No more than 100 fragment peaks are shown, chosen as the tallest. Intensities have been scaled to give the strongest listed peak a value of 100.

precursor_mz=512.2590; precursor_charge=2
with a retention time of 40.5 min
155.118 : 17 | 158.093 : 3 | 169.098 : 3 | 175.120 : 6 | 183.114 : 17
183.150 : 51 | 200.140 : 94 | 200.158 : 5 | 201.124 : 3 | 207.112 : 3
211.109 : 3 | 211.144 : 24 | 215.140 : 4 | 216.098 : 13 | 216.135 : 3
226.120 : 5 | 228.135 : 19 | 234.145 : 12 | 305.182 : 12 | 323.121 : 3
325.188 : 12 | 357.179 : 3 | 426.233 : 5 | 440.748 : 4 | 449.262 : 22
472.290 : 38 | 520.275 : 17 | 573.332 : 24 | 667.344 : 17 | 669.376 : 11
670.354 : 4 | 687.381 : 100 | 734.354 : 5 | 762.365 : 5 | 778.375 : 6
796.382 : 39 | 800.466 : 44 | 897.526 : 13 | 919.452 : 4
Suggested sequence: NIEFSQASK
Conf.: confident
Calculated mass: 1022.5033 Da
Precursor error: +0.2 ppm
Explained intensity: 33%
Backbone bonds with an ion: 5 of 8
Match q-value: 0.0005
Source protein: Inosine-5'-monophosphate dehydrogenase (THAPSDRAFT_268688, B8BZC2)
Protein positions: 242-250
Observed mass: 1022.503 Da
Labelled peaks:
- 200.140: a(2)+
- 796.382: y(7)+
- 228.135: b(2)+
- 520.275: y(5)+
- 667.344: y(6)+
- 305.182: y(3)+
- 234.145: y(2)+
- 778.375: y(7)-H2O+
- 211.109: b(2)-NH3+
- 357.179: b(3)+
- 216.135: y(2)-H2O+

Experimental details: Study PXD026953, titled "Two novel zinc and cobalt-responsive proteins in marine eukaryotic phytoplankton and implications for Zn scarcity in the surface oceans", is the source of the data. The sample: organism: Thalassiosira pseudonana; strain: CCMP1335; material: whole cells; treatment: cobalt added (no zinc); time: log phase; medium: EDTA-buffered trace metal seawater medium. Cleaved with trypsin. Tandem mass spectra were obtained on Q Exactive.